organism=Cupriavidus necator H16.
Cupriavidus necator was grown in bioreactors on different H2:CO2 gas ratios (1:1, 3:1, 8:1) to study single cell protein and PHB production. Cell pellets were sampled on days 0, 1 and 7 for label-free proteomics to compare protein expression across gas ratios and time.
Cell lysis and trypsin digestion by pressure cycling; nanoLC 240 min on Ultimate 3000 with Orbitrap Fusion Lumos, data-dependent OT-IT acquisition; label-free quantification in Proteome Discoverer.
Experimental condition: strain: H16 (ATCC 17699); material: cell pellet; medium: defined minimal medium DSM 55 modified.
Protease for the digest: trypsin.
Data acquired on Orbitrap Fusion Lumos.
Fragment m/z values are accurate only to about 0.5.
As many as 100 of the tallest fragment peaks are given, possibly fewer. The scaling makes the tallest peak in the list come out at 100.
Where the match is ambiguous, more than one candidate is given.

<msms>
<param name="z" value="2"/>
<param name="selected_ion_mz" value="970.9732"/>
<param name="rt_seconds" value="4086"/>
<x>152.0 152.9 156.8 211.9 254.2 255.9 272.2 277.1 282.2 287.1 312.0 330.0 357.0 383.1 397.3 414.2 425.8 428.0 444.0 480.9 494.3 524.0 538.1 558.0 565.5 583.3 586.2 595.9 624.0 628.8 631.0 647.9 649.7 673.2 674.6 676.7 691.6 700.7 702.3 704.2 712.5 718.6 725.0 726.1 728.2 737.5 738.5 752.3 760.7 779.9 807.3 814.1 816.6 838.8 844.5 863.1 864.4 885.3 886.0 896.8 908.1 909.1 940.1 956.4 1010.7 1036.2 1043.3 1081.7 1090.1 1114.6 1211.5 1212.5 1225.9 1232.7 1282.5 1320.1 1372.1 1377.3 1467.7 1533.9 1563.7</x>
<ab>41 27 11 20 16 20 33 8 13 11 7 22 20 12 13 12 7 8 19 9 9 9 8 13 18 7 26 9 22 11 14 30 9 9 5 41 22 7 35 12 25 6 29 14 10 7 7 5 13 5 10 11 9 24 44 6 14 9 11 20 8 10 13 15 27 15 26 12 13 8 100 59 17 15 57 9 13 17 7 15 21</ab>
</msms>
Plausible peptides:
1. M(ox)ETPAIAPASAPDTATQPR	very high, 99%
PTMs: oxidation on M1
Formula: C81H133N23O30S
Intensity explained: 28%
Bonds covered: 10 of 18
Source protein: Adenosylcobinamide kinase (cobU, Q0K7I3)
Location: 25-43
Protein's organism: Cupriavidus necator
Measured neutral mass: 1939.932 Da
Order not shown by the fragments: M1-E2, P4-I6, P12-D13, T14-Q17, P18-R19
Fragment assignments: 1211.5 (y12+), 1212.5 (y12+ 13C), 1282.5 (y13+), 702.3 (a7+), 272.2 (y2+), 1043.3 (y10+), 1563.7 (y16+), 956.4 (y9+), 383.1 (y3-NH3+), 885.3 (y8+), 673.2 (y6+), 277.1 (b2+), 1114.6 (y11+)